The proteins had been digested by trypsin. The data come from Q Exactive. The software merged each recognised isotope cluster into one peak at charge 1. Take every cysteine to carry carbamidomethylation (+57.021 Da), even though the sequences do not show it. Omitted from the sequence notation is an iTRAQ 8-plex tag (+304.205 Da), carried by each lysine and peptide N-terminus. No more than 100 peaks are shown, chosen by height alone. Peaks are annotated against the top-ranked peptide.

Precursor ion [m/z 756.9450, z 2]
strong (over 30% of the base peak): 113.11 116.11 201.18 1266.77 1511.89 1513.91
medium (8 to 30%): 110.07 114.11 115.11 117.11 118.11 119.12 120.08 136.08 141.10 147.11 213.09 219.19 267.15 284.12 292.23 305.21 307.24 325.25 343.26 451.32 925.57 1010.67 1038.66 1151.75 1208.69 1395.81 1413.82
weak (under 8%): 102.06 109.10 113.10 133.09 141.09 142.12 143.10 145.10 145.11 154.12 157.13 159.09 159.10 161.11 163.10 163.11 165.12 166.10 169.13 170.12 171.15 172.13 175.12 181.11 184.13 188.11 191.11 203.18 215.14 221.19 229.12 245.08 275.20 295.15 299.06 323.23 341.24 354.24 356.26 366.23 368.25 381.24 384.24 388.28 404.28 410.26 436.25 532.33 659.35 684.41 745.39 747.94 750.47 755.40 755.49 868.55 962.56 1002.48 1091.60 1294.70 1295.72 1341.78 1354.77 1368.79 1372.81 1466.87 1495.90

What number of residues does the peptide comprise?
A total of 8 residues.

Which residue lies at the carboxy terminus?
Valine [V].

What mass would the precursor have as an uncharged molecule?
It is 1511.875 Da, since (m/z − 1.00728) × 2 gives that value.

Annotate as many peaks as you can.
[(436.25, "b1"), (868.55, "b2"), (925.57, "b3"), (1038.66, "b4"), (1151.75, "b5"), (1266.77, "b6"), (1395.81, "b7"), (229.12, "y2-H2O"), (1010.67, "a4"), (747.94, "precursor-H2O²⁺"), (102.06, "E immonium"), (305.21, "tag ion"), (113.11, "tag reporter"), (114.11, "tag reporter"), (115.11, "tag reporter"), (116.11, "tag reporter"), (117.11, "tag reporter"), (118.11, "tag reporter"), (119.12, "tag reporter")]

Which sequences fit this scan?
MKGLIDEV - near certain